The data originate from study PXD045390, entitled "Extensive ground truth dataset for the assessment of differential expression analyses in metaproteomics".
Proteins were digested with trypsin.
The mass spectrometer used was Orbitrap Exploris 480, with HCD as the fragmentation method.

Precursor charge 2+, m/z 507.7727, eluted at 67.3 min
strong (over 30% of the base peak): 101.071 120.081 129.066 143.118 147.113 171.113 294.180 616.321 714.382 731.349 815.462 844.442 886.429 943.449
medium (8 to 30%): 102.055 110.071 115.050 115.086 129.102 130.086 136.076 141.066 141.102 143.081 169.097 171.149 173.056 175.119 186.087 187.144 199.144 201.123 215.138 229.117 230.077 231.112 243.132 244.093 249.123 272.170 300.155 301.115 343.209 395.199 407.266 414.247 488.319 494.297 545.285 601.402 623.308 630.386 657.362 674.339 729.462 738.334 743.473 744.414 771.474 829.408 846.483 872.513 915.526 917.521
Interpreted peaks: y1 +R 175.119, y2 +P 272.170, y3 +A 343.209, y4 +A 414.247, y5 +M 545.285, y6 +A 616.321, y7 +D 731.349, b2 +AV 171.113, y6-NH3^2+ 300.155, a2 143.118
Assignment: AVLDAMAAPR [0.99]
Calculated monoisotopic mass: 1013.5328 Da
Error: -1.9 ppm
Intensity explained: 25%
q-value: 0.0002
Measured neutral mass: 1013.531 Da
Likely interfering peptide: AGGDGYSIFK (2+, m/z 507.75): b2 129.066, y1 147.113, b3 186.087, y2 294.180, b4 301.115, y3 407.266, y4 494.297, y5 657.362, y6 714.382, y7 829.408, y8 886.429, y9 943.449